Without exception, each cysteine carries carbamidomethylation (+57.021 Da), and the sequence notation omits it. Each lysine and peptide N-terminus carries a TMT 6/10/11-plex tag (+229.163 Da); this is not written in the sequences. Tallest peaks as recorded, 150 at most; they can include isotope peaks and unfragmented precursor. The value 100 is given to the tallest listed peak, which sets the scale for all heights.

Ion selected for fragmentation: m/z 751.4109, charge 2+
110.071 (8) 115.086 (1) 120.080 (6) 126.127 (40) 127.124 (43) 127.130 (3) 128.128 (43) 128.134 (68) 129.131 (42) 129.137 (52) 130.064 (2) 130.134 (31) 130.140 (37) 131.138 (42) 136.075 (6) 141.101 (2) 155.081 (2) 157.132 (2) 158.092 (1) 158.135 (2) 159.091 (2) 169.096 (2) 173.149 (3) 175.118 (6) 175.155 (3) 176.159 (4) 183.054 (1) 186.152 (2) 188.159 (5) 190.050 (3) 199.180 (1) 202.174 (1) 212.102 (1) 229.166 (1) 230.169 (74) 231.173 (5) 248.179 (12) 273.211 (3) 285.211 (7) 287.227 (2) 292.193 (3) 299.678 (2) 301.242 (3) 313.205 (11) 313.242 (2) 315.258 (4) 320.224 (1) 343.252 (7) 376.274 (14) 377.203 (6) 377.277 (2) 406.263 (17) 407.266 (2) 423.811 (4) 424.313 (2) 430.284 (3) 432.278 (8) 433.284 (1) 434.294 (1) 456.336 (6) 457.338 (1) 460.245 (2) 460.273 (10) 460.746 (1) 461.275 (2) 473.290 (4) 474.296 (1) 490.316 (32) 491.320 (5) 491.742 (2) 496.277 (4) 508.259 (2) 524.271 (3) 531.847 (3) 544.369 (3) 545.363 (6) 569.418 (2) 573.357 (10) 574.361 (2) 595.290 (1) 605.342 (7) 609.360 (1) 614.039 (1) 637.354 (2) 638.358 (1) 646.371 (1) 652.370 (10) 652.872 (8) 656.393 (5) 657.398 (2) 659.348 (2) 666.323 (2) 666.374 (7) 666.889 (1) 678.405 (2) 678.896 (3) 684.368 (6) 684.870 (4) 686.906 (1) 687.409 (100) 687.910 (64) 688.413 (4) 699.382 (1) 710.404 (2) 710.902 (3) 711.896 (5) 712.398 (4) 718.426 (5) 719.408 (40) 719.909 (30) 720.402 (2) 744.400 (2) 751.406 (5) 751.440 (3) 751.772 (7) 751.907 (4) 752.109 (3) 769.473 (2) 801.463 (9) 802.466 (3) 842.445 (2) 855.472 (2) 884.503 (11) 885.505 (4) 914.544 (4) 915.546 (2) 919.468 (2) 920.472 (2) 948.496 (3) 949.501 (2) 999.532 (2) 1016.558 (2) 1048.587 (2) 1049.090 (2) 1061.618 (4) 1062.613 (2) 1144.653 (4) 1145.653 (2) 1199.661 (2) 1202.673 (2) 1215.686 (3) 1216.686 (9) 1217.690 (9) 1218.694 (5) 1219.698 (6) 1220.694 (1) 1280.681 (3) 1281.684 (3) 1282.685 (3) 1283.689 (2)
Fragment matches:
376.27  y1 +K
490.32  y2 +N
605.34  y3 +D
718.43  y4 +L
377.20  b1 +M(+15.99)
524.27  b2 +F
637.35  b3 +L
473.29  y2-17
801.46  y5-64
914.54  y6-64
1061.62  y7-64
460.27  b2-64
573.36  b3-64
948.50  b6-64
496.28  a2
609.36  a3
719.41  precursor-64^2
751.41  precursor^2
120.08  immonium F
230.17  intact tag
126.13  reporter ion
127.12  reporter ion
127.13  reporter ion
128.13  reporter ion
128.13  reporter ion
129.13  reporter ion
129.14  reporter ion
130.13  reporter ion
130.14  reporter ion
131.14  reporter ion
231.17  intact tag isotope
377.28  y1 isotope
461.28  b2-64 isotope
474.30  y2-17 isotope
491.32  y2 isotope
574.36  b3-64 isotope
638.36  b3 isotope
719.91  precursor-64^2 isotope
751.91  precursor^2 isotope
802.47  y5-64 isotope
915.55  y6-64 isotope
949.50  b6-64 isotope
1062.61  y7-64 isotope
Call: M(+15.99)FLM(+15.99)LDNK
Certainty: 90%
Mods: oxidation on M1 and oxidation on M4
Chemical formula: C61[13C]8H114N12[15N]2O18S2
Precursor error: -0.9 ppm
Bonds covered: 7 of 7
Neutral mass: 1500.807 Da

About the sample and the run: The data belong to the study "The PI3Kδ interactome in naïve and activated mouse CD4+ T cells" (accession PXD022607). The sample comes from Mus musculus. The protein sample was treated with trypsin for digestion. The peptide ions were fragmented by HCD; the mass spectrometer was Q Exactive Plus.